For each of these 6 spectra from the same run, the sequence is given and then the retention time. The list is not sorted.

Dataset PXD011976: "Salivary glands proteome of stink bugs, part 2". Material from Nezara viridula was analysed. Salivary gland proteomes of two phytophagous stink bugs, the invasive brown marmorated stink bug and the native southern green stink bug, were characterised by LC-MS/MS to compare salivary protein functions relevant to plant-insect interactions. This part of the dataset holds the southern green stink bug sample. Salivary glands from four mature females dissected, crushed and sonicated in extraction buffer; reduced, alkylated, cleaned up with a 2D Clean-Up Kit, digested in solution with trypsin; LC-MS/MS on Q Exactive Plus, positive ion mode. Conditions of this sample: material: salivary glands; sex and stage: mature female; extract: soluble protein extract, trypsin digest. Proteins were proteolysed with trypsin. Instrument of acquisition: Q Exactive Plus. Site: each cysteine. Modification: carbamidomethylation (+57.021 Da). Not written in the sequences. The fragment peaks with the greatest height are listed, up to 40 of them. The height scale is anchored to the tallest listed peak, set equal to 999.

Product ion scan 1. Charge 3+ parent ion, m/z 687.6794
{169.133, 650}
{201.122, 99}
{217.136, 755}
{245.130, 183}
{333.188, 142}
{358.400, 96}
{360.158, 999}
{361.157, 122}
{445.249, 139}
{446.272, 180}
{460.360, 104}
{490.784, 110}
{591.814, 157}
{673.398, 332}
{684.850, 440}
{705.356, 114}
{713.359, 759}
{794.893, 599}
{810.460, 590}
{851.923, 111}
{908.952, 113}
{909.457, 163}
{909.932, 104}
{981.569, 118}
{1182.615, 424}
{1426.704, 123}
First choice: LMDLYGWSN(+0.98)GIHNLITGR
Estimated confidence: confident
Labelled peaks:
217.136  a2
245.130  b2
333.188  y3
360.158  b3
446.272  y4
490.784  y9^2
591.814  y11^2
673.398  y6
684.850  y12^2
713.359  y13^2
794.893  y14^2
810.460  y7
908.952  y16^2
909.457  y16^2 13C
1182.615  y11
RT: 55.9 min

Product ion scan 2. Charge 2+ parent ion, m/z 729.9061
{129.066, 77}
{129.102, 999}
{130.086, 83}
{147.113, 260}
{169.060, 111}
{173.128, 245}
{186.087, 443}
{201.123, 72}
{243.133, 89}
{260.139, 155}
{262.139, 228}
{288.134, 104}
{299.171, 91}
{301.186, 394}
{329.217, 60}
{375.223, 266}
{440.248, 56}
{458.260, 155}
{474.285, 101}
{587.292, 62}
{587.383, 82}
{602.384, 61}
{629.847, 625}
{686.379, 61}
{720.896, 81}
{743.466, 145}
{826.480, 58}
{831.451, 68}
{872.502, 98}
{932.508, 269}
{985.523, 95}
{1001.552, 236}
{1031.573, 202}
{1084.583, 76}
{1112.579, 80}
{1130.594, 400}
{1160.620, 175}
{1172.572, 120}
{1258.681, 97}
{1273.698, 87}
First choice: SLKEEEGVLVLDK
Estimated confidence: confident
Labelled peaks:
129.102  y1-H2O
130.086  y1-NH3
147.113  y1
173.128  a2
201.123  b2
262.139  y2
329.217  b3
375.223  y3
440.248  b4-H2O
458.260  b4
474.285  y4
587.383  y5
629.847  y11^2
720.896  precursor-H2O^2
743.466  y7
872.502  y8
985.523  b9
1001.552  y9
1084.583  b10
1112.579  y10-H2O
1130.594  y10
1258.681  y11
RT: 29.4 min

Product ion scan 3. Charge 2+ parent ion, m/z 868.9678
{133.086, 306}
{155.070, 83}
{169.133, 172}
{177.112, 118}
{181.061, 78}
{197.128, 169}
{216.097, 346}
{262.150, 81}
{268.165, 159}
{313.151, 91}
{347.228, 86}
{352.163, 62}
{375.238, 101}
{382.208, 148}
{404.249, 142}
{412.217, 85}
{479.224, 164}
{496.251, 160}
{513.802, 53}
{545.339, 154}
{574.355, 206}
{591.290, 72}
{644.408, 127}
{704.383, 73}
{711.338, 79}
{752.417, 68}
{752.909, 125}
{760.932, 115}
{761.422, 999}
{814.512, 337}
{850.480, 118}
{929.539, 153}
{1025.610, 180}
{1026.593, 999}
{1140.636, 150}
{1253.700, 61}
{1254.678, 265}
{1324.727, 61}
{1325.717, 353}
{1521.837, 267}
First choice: SQPVANNPN(+0.98)GIVGLLSR
Estimated confidence: confident
Labelled peaks:
169.133  int(PV-CO)
197.128  int(PV)
216.097  b2
262.150  y2
268.165  int(PVA)
313.151  b3
375.238  y3
382.208  int(PVAN)
412.217  b4
496.251  int(PVANN)
513.802  y10^2
545.339  y5
644.408  y6
704.383  y14-NH3^2
711.338  b7
752.417  y15-H2O^2
752.909  y15-NH3^2
761.422  y15^2
814.512  y8
929.539  y9
1026.593  y10
1140.636  y11
1254.678  y12
1325.717  y13
1521.837  y15
RT: 41.1 min

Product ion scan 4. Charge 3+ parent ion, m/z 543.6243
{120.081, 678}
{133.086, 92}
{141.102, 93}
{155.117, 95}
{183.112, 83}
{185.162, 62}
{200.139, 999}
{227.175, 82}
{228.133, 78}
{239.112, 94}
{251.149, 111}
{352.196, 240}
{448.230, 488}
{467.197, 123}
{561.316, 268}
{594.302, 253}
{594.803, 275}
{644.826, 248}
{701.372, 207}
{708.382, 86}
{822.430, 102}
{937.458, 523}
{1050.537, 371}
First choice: NILTHLN(+0.98)NFLLCR
Estimated confidence: fairly confident
Lower-ranked matches: NILTHLNN(+0.98)FLLCR - doubtful
Labelled peaks (top candidate):
120.081  Imm-F
200.139  a2
227.175  int(IL)
228.133  b2
239.112  int(TH)
251.149  int(HL)
352.196  int(LTH)
448.230  y3
561.316  y4
594.302  y9^2
594.803  y9^2 13C
644.826  y10^2
701.372  y11^2
708.382  y5
822.430  y6
937.458  y7
1050.537  y8
RT: 44.5 min

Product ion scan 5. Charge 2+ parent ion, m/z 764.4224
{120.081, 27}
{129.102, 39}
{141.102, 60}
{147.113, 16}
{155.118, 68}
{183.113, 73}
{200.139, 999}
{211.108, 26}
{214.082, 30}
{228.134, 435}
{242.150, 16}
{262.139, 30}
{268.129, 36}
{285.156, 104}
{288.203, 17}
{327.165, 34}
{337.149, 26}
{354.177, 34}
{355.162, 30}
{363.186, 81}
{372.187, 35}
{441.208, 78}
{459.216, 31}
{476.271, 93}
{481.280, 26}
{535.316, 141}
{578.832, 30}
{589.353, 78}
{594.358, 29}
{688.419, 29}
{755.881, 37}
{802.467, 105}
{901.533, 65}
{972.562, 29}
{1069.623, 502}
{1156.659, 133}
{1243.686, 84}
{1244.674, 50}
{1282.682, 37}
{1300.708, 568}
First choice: NIGSSPAVNVLLTDK
Estimated confidence: confident
Labelled peaks:
129.102  y1-H2O
147.113  y1
200.139  a2
211.108  b2-NH3
228.134  b2
262.139  y2
268.129  b3-NH3
285.156  b3
354.177  b4-H2O
355.162  b4-NH3
363.186  y3
372.187  b4
441.208  b5-H2O
459.216  b5
476.271  y4
535.316  y10^2
578.832  y11^2
589.353  y5
594.358  int(PAVNVL)
688.419  y6
802.467  y7
901.533  y8
972.562  y9
1069.623  y10
1156.659  y11
1243.686  y12
1300.708  y13
RT: 37.2 min

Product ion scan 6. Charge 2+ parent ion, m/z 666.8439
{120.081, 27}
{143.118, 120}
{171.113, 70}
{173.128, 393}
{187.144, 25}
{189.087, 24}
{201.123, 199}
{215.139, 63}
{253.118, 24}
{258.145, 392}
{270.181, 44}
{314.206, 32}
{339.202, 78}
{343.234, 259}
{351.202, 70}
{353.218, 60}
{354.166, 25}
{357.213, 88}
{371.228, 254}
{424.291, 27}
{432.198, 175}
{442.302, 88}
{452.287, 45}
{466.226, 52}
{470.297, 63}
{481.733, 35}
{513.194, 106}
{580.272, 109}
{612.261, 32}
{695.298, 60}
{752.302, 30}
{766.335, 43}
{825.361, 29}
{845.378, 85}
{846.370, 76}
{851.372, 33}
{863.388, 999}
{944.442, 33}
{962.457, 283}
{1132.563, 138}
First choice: SIGIVPADNN(+0.98)GFK
Estimated confidence: confident
Labelled peaks:
120.081  Imm-F
143.118  int(IG-CO)
171.113  int(IG)
173.128  a2
201.123  b2
258.145  b3
270.181  int(GIV)
343.234  a4
351.202  y3
353.218  b4-H2O
371.228  b4
432.198  y8^2
442.302  a5
452.287  b5-H2O
466.226  y4
470.297  b5
481.733  y9^2
513.194  int(PADNN(+0.98))
580.272  y5
695.298  y6
766.335  y7
845.378  y8-H2O
846.370  y8-NH3
863.388  y8
944.442  y9-H2O
962.457  y9
1132.563  y11
RT: 32.4 min